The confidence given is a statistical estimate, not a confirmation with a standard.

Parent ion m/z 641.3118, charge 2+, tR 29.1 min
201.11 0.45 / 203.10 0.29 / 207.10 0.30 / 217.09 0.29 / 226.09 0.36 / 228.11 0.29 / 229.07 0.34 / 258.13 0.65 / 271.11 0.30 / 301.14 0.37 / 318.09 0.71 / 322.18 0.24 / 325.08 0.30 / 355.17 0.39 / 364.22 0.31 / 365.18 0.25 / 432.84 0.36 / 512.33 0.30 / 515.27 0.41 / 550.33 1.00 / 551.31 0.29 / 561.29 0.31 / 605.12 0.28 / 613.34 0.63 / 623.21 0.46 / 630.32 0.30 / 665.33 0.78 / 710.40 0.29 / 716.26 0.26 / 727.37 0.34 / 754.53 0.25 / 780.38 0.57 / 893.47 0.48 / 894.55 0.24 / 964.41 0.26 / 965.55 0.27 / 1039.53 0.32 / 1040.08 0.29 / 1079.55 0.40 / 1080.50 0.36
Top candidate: MADALDN(+0.98)YVIR (0.90)
Modified residues: deamidation on N7
Matched intensity: 35%
Bonds covered: 6 of 10
Protein: Propionyl-CoA carboxylase alpha chain, mitochondrial (PCCA, P05165)
Location: 466-476
Neutral mass: 1280.609 Da
Assigned peaks:
m/z 550.33: y4
m/z 665.33: y5
m/z 780.38: y6
m/z 893.47: y7
m/z 964.41: y8
m/z 1079.55: y9
m/z 203.10: b2
m/z 318.09: b3
m/z 271.11: y2-NH3
m/z 551.31: y4 M+1
m/z 894.55: y7 M+1

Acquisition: The sample comes from Homo sapiens. Sample conditions: strain: HEK293A; material: cells; genotype: co-transfected NTD-RRP1B and CTD-PP1g split TurboID; treatment: biotin labeling; time: 4 h biotin labeling; extract: streptavidin affinity purification, on-bead digestion. Digested with trypsin. Acquisition: HCD on LTQ Orbitrap. MS2 resolution: low (0.5 m/z tolerance).